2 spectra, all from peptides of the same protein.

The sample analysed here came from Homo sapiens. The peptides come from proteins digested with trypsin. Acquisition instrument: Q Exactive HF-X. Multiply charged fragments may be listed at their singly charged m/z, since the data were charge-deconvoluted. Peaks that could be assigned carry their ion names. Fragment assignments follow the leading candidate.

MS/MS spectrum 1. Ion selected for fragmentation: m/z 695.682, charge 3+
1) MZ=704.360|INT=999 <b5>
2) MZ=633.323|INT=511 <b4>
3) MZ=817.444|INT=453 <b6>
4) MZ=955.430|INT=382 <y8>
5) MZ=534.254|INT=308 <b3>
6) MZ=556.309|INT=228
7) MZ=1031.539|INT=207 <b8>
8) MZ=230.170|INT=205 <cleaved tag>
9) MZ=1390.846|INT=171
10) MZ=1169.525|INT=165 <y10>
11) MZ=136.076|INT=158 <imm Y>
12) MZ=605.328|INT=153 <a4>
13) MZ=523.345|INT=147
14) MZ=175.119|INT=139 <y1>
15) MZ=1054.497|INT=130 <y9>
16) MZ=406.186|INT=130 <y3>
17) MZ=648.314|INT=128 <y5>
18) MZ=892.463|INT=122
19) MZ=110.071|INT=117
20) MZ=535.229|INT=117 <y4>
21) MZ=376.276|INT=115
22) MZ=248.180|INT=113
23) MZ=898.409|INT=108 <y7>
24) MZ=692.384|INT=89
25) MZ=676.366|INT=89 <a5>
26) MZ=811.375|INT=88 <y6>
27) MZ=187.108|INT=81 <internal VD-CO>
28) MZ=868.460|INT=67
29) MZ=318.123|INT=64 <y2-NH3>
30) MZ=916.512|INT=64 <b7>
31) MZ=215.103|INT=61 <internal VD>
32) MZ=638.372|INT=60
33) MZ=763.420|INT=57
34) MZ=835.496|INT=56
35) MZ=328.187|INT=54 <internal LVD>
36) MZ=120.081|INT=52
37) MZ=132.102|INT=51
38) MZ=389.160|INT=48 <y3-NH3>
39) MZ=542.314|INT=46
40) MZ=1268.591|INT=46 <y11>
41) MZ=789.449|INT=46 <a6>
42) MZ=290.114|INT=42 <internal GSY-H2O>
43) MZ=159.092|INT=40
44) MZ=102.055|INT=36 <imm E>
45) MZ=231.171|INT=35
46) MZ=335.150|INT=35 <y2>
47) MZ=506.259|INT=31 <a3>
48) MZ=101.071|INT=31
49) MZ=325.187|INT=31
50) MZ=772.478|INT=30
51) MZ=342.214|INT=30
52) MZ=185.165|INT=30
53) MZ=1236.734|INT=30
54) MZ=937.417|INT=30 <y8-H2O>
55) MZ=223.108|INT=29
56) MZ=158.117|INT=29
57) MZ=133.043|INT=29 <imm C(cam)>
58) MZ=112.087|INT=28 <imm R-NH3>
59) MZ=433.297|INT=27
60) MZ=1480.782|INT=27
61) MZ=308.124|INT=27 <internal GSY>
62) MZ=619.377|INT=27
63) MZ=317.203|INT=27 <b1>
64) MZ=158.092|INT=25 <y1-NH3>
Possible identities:
  [+229.1629]-SGC[+57.0215]VALVDVGSYLEAC[+57.0215]R (0.99)

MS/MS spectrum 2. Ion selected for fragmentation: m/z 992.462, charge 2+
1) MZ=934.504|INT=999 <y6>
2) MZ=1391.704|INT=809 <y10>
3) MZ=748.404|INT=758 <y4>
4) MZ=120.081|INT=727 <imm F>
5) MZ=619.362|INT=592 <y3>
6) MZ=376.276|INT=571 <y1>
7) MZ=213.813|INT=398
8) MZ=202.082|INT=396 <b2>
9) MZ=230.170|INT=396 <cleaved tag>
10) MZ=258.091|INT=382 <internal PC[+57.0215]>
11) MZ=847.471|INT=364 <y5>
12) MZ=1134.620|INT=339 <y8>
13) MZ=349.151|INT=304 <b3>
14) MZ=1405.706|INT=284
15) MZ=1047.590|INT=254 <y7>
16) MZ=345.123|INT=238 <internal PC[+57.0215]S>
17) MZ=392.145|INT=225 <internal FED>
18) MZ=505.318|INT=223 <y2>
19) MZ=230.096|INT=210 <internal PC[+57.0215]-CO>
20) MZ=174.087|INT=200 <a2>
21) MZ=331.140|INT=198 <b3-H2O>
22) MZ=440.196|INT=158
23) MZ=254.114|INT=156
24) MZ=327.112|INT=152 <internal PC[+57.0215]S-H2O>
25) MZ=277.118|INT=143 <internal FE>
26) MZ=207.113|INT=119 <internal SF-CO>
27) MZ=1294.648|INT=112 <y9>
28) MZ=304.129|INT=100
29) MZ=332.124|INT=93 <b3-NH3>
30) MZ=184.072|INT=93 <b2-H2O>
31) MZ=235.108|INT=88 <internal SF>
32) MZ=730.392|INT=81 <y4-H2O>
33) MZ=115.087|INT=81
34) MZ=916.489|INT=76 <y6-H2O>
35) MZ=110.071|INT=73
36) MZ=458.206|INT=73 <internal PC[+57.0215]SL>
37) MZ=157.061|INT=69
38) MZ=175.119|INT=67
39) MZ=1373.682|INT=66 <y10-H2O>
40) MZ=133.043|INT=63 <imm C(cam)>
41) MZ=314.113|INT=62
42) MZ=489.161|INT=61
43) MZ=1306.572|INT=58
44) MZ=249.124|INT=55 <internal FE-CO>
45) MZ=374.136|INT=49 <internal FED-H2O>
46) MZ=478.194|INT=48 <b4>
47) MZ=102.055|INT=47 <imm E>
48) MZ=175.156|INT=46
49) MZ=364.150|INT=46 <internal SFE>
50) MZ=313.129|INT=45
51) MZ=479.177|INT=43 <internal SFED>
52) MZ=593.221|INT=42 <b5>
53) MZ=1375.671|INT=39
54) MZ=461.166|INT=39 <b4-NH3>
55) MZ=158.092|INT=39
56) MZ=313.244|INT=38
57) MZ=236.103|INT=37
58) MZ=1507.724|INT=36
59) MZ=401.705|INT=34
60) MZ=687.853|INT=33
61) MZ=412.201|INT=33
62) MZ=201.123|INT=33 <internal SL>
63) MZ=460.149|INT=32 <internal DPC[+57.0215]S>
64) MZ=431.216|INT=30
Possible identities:
  NSFEDPC[+57.0215]SLSVENEK[+229.1629] (0.99)

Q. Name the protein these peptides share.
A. Mucin-5AC (MUC5AC, P98088).